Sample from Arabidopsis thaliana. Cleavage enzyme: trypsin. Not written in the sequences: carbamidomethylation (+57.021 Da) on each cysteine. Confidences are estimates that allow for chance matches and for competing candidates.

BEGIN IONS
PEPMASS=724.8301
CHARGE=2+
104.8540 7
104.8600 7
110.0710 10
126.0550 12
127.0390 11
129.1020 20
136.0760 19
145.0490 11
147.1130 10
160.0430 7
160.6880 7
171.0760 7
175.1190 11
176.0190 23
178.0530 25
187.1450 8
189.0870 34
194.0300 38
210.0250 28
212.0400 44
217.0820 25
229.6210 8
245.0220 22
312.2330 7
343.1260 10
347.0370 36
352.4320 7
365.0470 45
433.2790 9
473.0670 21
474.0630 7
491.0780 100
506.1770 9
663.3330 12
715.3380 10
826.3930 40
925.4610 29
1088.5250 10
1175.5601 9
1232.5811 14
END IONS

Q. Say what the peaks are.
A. 129.1020 (y1-H2O) | 136.0760 (immonium Y) | 147.1130 (y1) | 189.0870 (a2) | 217.0820 (b2) | 343.1260 (b4-H2O) | 433.2790 (y4) | 663.3330 (y6) | 826.3930 (y7) | 925.4610 (y8) | 1088.5250 (y9) | 1175.5601 (y10) | 1232.5811 (y11)

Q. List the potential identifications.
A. SEGSYVYDDTGKK, probability 99%